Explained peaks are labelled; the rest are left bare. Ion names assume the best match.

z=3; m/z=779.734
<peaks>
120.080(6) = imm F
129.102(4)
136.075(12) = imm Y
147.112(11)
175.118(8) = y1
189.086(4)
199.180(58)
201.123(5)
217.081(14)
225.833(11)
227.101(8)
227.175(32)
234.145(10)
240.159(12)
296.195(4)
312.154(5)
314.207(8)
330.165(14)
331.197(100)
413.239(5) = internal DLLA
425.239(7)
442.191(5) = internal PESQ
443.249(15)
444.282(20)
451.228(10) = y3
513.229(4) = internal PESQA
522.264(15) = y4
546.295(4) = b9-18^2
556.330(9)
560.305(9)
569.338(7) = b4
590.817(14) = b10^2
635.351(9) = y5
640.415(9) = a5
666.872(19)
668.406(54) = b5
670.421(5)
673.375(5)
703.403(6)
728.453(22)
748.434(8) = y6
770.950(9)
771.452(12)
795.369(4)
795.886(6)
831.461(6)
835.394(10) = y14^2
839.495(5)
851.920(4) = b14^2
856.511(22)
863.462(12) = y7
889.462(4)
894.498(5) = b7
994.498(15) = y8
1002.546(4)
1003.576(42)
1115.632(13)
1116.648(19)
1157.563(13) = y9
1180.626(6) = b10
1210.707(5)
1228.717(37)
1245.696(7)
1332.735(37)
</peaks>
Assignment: IRE[Carbamidomethyl]LVPESQAYMDLLAFER - 0.35 or [Carbamidomethyl]-IRELVPESQAYMDLLAFER - 0.20

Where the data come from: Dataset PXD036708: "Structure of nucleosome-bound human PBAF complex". Sample origin: Homo sapiens. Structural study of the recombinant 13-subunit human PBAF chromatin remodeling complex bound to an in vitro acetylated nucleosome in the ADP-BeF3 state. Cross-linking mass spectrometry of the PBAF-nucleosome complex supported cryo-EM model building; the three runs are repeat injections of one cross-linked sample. Experimental condition: strain: Expi293F; material: purified recombinant PBAF complex bound to acetylated nucleosome; treatment: DSS cross-linking with ADP-BeF3. Protease for the digest: trypsin. Data were collected with HCD fragmentation on Q Exactive.